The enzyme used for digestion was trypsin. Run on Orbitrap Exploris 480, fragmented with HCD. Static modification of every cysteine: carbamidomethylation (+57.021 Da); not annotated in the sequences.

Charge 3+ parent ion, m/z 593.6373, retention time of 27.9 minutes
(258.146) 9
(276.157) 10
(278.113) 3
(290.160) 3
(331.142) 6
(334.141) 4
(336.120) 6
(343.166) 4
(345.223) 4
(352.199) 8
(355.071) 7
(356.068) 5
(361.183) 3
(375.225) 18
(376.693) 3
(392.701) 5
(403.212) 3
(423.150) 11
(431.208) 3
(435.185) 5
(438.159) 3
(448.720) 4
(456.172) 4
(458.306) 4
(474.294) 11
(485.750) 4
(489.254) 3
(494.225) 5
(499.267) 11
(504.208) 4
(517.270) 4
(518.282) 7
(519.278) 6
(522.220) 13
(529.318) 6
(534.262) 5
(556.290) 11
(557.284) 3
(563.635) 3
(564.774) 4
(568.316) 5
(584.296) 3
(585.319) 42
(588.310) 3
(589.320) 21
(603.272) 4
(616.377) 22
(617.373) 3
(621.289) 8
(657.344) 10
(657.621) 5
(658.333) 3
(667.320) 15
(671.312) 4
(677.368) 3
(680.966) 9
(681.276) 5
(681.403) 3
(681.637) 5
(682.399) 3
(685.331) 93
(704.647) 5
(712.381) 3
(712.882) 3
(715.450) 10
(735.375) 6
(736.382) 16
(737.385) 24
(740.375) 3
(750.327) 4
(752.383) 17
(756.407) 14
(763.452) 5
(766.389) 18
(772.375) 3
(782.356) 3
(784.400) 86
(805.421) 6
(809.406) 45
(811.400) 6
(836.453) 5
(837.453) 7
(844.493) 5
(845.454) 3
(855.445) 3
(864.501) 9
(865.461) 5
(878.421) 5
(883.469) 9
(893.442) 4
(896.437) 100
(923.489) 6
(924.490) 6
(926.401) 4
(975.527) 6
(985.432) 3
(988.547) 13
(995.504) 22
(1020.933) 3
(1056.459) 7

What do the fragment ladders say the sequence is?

Taking the precursor at m/z 593.6373 with its charge of 3+, we get a neutral mass of 1777.890 Da.

Stepping through the y ions from the C-terminus, beginning from water plus a proton (19.018):
y2 276.157: +257.139 = a mass that would fit E + K, or R + T
y3 375.225: +99.068 = V
y4 474.294: +99.069 = V
y5 589.320: +115.026 = D
y6 752.383: +163.063 = Y
y7 809.406: +57.023 = G
y8 896.437: +87.031 = S
y9 995.504: +99.067 = V
Step from the final y ion to the whole peptide (MH+): 783.39 = a stretch that the mass alone does not identify

b ladder from the N-terminus, baseline proton = 1.007:
b ion 352.199: +351.192 = a stretch that the mass alone does not identify
b ion 499.267: +147.068 = F
b ion 556.290: +57.023 = G
b ion 685.331: +129.041 = E
b ion 784.400: +99.069 = V
b ion 883.469: +99.069 = V

Combined: <gap 351.192>FGEVVSGYDVV<gap 257.139>. These steps give only the mass of each gap.

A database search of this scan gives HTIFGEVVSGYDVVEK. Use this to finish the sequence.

The gap of 351.192 is HTI, calculated 351.191.
The gap of 257.139 is EK, calculated 257.138.
Its calculated mass is 1777.889 Da, and the precursor gives 1777.890.

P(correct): 0.99
Annotated peaks: 258.15 y2-H2O, 276.16 y2, 334.14 FGE internal, 336.12 GYD internal, 343.17 b6²⁺, 352.20 b3, 375.23 y3, 376.69 y6²⁺, 392.70 b7²⁺, 423.15 SGYD internal, 435.19 GYDV internal, 448.72 y8²⁺, 474.29 y4, 485.75 b9²⁺, 489.25 y9-H2O²⁺, 499.27 b4, 556.29 b5, 589.32 y5, 667.32 b6-H2O, 685.33 b6, 752.38 y6, 756.41 a7, 766.39 b7-H2O, 784.40 b7, 809.41 y7, 865.46 b8-H2O, 878.42 y8-H2O, 883.47 b8, 896.44 y8, 995.50 y9